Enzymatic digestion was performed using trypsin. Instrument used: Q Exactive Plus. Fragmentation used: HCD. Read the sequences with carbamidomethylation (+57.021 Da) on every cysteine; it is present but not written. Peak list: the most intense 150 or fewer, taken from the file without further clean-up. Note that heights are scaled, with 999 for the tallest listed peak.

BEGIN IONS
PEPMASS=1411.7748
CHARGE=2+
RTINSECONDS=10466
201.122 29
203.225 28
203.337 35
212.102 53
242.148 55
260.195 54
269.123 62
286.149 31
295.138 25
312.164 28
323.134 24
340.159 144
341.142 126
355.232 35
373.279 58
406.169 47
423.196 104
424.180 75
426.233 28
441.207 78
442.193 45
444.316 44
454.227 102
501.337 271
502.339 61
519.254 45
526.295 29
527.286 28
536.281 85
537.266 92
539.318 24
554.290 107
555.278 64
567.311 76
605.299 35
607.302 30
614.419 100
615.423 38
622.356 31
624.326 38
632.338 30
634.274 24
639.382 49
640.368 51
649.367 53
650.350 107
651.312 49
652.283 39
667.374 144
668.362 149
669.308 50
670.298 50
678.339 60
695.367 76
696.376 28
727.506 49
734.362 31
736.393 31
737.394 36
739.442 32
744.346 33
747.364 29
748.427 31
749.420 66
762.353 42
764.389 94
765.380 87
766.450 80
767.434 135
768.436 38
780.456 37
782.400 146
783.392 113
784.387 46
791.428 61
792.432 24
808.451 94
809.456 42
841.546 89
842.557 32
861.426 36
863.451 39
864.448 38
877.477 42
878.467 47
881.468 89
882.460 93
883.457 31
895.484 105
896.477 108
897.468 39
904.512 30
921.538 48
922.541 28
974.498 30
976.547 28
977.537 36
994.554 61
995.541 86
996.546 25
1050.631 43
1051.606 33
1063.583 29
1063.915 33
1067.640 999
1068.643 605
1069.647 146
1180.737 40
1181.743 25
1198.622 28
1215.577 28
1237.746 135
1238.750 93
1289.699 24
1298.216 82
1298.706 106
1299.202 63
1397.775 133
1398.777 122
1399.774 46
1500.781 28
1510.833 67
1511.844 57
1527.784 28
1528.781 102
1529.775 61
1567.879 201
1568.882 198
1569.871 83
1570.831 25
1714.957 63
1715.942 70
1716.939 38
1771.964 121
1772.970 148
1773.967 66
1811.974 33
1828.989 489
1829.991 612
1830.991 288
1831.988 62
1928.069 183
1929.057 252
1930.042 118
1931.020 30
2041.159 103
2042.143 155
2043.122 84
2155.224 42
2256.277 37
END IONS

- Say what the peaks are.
  1067.640: y(10), 1829.991: y(18) 13C, 1068.643: y(10) 13C, 1828.989: y(18), 1830.991: y(18) 13C2, 501.337: y(5), 1929.057: y(19) 13C, 1567.879: y(15), 1568.882: y(15) 13C, 1928.069: y(19), 1772.970: y(17) 13C, 782.400: b(8), 1069.647: y(10) 13C2, 340.159: PNGA internal, 1237.746: y(12), 1397.775: y(13), 341.142: PEN internal, 1398.777: y(13) 13C, 1771.964: y(17), 554.290: PNGATL internal, 895.484: b(9), 454.227: IPEN internal, 614.419: y(6), 764.389: b(8)-H2O, 1238.750: y(12) 13C, 841.546: y(8), 765.380: b(8)-NH3, 441.207: PNGAT internal, 567.311: PENLI internal, 1773.967: y(17) 13C2, 1714.957: y(16), 1831.988: y(18) 13C3, 269.123: PNG internal, 502.339: y(5) 13C, 994.554: b(10), 373.279: y(3), 242.148: IGA internal, 260.195: y(2), 212.102: PN internal, 651.312: b(7)-H2O, 727.506: y(7), 1399.774: y(13) 13C2, 444.316: y(4), 877.477: b(9)-H2O, 615.423: y(6) 13C, 355.232: LIGA internal, 1811.974: y(18)-NH3, 842.557: y(8) 13C, 201.122: a(2), 976.547: b(10)-H2O, 323.134: PEN-H2O internal

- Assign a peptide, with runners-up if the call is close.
  DIPNGATLLVGGFGLCGIPENLIGALLK, probability 99%

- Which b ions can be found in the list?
  b8, b9 and b10.

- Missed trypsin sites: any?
  None were missed.

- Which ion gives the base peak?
  The identity of the m/z 1067.640 peak is y(10): the last 10 residues (PENLIGALLK), charge 1+.